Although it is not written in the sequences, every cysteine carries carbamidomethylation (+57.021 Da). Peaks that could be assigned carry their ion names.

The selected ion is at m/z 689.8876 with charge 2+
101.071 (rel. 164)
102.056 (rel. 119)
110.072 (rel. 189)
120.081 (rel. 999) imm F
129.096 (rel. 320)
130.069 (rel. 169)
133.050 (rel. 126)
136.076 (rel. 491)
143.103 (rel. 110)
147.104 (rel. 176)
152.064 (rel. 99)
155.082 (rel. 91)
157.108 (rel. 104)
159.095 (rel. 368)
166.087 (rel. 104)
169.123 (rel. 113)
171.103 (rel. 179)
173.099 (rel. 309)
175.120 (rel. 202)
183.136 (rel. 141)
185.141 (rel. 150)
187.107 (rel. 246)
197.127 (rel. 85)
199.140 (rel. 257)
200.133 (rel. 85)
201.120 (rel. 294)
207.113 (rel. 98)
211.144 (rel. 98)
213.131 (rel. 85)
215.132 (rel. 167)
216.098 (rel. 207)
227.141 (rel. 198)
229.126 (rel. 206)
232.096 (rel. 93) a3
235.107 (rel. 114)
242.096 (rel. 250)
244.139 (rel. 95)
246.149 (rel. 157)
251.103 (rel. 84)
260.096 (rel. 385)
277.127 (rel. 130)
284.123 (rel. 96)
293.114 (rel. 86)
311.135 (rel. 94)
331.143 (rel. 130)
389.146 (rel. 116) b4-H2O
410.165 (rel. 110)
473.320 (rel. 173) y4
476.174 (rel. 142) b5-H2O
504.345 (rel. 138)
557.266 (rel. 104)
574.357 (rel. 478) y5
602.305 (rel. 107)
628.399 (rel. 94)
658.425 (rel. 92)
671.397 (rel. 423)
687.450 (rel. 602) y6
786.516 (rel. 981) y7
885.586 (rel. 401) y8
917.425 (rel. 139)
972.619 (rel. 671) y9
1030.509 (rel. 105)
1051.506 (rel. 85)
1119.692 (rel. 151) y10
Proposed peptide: DGSFSVVITGLRK (0.99)
Molecular formula: C61H103N17O19
Theoretical neutral mass: 1377.7616 Da
Precursor mass error: -0.7 ppm
Share of listed intensity explained: 35%
Backbone bonds with an ion: 7 of 12
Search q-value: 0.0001
Taxon: Homo sapiens
Measured neutral mass: 1377.761 Da

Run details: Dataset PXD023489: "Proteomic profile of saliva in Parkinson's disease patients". The sample originates from Homo sapiens. Peptides were generated by digestion with trypsin. The mass spectrometer was Q Exactive.